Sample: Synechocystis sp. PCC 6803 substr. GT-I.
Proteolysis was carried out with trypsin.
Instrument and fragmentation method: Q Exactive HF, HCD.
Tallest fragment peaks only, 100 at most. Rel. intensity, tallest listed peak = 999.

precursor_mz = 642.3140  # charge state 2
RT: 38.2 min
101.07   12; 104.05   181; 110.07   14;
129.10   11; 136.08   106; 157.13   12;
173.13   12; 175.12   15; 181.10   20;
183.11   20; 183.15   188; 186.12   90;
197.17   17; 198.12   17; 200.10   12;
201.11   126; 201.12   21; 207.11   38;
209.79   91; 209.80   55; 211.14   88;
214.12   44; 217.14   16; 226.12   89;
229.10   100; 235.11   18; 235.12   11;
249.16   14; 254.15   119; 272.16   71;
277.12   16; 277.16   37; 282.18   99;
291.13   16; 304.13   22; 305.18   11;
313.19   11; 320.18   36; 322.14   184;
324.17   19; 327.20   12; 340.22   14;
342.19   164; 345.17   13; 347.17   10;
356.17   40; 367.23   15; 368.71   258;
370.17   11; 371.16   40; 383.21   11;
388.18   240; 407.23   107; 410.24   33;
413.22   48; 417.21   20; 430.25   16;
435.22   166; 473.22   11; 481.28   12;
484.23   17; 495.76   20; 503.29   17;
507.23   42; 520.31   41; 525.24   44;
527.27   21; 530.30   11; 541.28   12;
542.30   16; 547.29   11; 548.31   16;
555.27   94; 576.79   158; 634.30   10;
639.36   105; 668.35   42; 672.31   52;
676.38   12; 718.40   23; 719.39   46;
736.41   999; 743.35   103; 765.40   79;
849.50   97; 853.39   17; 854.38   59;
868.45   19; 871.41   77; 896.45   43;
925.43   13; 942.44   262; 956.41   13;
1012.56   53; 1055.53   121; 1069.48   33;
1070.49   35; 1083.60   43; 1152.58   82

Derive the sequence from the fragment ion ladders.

Neutral mass 1282.613 Da (precursor m/z 642.3140, 2+).

y series, C-terminal end first, starting from the mass of water plus a proton (19.018):
y ion 291.13: +272.11 = an unread stretch
y ion 388.18: +97.05 = P
y ion 525.24: +137.06 = H
y ion 672.31: +147.07 = F
y ion 743.35: +71.04 = A
y ion 871.41: +128.06 = Q
y ion 942.44: +71.03 = A
y ion 1055.53: +113.09 = L/I
y ion 1152.58: +97.05 = P
Step from the final y ion to the whole peptide (MH+): 131.04 = M

b series | from N-terminus | start H+ (1.007):
b2 229.10: +228.09 = maybe D + L/I, or E + V, or M + P, or N + N; order not shown
b3 342.19: +113.09 = L/I
b4 413.22: +71.03 = A
b5 541.28: +128.06 = Q
b ion 896.45: +355.17 = an unread stretch

What the steps support is MPLAQAFHP<272.11>; they leave the rest open. I and L are not distinguished.

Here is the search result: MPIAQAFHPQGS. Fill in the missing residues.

- QGS: calculated 272.112, observed 272.11
Peptide mass: 1282.613 Da (calculated).

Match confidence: high
Assigned peaks: 942.44 = y9+, 388.18 = y4+, 104.05 = imm. M, 342.19 = b3+, 576.79 = y11++, 201.11 = a2+, 1055.53 = y10+, 743.35 = y7+, 229.10 = b2+, 282.18 = int PIA, 1152.58 = y11+, 871.41 = y8+, 854.38 = y8-NH3+, 672.31 = y6+, 413.22 = b4+, 525.24 = y5+, 896.45 = b8+, 507.23 = y5-H2O+, 371.16 = y4-NH3+, 356.17 = int AFH, 410.24 = int PIAQ, 324.17 = b3-H2O+, 868.45 = a8+, 853.39 = y8-H2O+, 484.23 = int QAFH, 291.13 = y3+, 110.07 = imm. H, 925.43 = y9-NH3+, 481.28 = int PIAQA, 541.28 = b5+, 101.07 = imm. Q, 370.17 = y4-H2O+, 313.19 = int IAQ, 347.17 = int QAF
Another precursor seems to contribute: ISAYLPPGGPGVR [z=2] - 175.12 = y1+, 201.12 = b2+, 272.16 = b3+, 435.22 = b4+, 542.30 = y6+, 548.31 = b5+, 639.36 = y7+, 736.41 = y8+, 849.50 = y9+, 1012.56 = y10+, 1083.60 = y11+